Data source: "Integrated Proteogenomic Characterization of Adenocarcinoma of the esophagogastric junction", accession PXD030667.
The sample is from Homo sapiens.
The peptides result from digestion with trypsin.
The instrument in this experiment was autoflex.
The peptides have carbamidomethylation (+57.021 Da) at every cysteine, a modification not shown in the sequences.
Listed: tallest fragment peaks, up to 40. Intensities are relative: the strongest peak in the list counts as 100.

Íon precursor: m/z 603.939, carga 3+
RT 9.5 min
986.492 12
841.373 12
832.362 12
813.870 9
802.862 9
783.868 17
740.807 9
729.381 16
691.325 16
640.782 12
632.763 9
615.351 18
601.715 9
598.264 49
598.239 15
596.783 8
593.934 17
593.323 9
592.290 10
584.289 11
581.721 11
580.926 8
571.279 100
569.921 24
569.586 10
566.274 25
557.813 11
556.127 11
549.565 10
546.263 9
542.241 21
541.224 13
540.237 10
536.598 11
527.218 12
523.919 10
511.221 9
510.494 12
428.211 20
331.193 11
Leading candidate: NEERKS[Phospho]QENLGNPSK (probable, 90%)
PTMs: phosphorylation on S6
Bonds covered: 6 of 14
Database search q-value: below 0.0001
Protein: Protein FAM234A (FAM234A, Q9H0X4)
Position in protein: 16-30
Organism: Homo sapiens
Stretches of unproven order: N1-E2, E3-S6, Q7-E8, L10-N12, P13-S14
Assigned peaks:
ion	m/z
y3	331.193
y6	615.351
y7	729.381
y9	986.492
y13^2+	783.868
b8^2+	541.224
b9^2+	598.239
b14^2+	832.362
y4-NH3	428.211
b4-H2O	511.221
b12-H3PO4^2+	691.325
precursor-H3PO4^3+	571.279
precursor-NH3^3+	598.264